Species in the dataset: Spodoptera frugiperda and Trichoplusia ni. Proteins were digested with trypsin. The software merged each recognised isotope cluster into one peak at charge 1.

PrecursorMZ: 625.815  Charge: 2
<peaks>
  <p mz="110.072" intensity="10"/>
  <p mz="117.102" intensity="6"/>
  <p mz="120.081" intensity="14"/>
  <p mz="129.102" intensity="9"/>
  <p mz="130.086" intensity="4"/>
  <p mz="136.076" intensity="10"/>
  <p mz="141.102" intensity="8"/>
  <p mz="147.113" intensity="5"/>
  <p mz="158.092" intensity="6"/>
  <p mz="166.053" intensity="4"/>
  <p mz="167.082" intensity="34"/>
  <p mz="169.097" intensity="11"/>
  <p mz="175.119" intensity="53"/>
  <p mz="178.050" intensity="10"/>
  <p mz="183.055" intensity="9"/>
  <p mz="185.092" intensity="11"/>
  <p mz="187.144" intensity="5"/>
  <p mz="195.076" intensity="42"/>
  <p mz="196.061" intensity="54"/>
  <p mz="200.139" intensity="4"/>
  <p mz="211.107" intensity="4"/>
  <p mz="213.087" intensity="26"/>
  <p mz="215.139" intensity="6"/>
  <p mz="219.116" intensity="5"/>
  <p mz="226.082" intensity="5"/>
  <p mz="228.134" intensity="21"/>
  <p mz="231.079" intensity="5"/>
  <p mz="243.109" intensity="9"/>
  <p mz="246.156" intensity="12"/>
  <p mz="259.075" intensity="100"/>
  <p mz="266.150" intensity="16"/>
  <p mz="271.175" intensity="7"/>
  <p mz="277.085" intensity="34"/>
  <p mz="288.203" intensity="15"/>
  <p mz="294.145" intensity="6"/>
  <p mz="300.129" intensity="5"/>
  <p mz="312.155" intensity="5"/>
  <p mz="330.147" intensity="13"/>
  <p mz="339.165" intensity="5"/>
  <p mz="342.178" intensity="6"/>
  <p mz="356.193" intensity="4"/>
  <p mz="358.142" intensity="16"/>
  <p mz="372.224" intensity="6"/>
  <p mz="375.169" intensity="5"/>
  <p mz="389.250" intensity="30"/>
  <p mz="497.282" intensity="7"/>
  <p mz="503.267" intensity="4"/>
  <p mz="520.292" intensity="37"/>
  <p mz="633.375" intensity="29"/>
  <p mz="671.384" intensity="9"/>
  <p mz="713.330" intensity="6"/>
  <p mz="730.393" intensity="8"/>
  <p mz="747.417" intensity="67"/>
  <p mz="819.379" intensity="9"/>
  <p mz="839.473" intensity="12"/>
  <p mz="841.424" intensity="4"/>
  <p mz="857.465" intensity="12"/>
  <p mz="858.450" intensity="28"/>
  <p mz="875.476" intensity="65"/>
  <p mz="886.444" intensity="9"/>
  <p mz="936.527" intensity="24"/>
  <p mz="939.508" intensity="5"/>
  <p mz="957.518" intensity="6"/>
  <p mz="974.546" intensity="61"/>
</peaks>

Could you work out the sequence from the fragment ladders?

Converting the precursor at m/z 625.815 (2+) to neutral mass gives 1249.615 Da.

y fragments, read from the C-terminus, starting with one water and one proton (19.018):
y1 175.119: +156.101 = R
y2 288.203: +113.084 = L/I
y3 389.250: +101.047 = T
y4 520.292: +131.042 = M
y5 633.375: +113.083 = L/I
y6 747.417: +114.042 = N
y7 875.476: +128.059 = Q
y8 974.546: +99.070 = V
The gap from the last y ion to the whole peptide (MH+) is 276.08, which corresponds to a gap consistent with E + M(+15.99)

The steps fix [276.08]VQNLMTLR, where a mass stands for residues that they leave open. L = Leu or Ile.

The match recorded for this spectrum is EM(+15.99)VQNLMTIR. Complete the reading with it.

The gap of 276.08 is EM(+15.99), calculated 276.078.
Its calculated mass is 1249.616 Da, and the precursor gives 1249.615.

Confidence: 99%
Peaks accounted for: 175.119: y1; 288.203: y2; 389.250: y3; 520.292: y4; 633.375: y5; 747.417: y6; 875.476: y7; 974.546: y8; 277.085: b2; 158.092: y1-NH3; 271.175: y2-NH3; 372.224: y3-NH3; 503.267: y4-NH3; 730.393: y6-NH3; 857.465: y7-H2O; 858.450: y7-NH3; 957.518: y8-NH3; 213.087: b2-CH4SO; 259.075: b2-H2O; 312.155: b3-CH4SO; 358.142: b3-H2O; 713.330: b6-H2O; 187.144: internal-TI-CO; 200.139: internal-VQ-CO; 215.139: internal-TI; 228.134: internal-VQ; 243.109: internal-QN; 342.178: internal-VQN; 356.193: internal-QNL; 375.169: internal-M(+15.99)VQ